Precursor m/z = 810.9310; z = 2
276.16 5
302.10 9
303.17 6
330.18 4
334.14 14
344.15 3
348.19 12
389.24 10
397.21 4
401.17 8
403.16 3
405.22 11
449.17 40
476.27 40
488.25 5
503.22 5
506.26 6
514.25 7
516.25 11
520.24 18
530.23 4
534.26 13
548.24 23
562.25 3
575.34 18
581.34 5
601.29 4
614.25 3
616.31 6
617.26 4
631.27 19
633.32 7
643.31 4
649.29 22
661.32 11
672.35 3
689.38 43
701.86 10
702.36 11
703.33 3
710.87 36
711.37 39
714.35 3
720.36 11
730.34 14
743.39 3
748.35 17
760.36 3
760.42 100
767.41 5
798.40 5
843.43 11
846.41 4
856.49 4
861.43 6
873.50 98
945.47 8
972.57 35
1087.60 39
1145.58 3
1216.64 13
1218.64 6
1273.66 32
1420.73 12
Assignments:
y2	276.16
internal-GED	302.10
b3-H2O	330.18
internal-FGE	334.14
internal-EDV	344.15
b3	348.19
y3	389.24
internal-GEDV	401.17
b4	405.22
internal-FGED	449.17
y4	476.27
a5	506.26
b5-H2O	516.25
b5	534.26
y5	575.34
b6-H2O	631.27
b6	649.29
y6-NH3	672.35
y6	689.38
y13-H2O++	701.86
y13-NH3++	702.36
y13++	710.87
y13++ isotope	711.37
a7	720.36
b7-H2O	730.34
y7-NH3	743.39
b7	748.35
y7	760.42
y14++	767.41
b8-H2O	843.43
y8-NH3	856.49
b8	861.43
y8	873.50
y9	972.57
y10	1087.60
b11	1145.58
y11	1216.64
y12	1273.66
y13	1420.73
Hits:
- SIFGEDVLANVSIEK (99%)
Modified residues: none
Chemical formula: C72H117N17O25
Mass error: +4.2 ppm
Backbone bonds with an ion: 13 of 14
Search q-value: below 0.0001
Precursor neutral mass: 1619.847 Da

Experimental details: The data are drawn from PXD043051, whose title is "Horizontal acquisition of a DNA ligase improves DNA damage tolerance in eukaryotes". The sample analysed here came from Adineta vaga. Sample conditions: material: whole animal soluble protein extract. Enzyme used for proteolysis: trypsin. For these measurements the instrument was timsTOF Pro.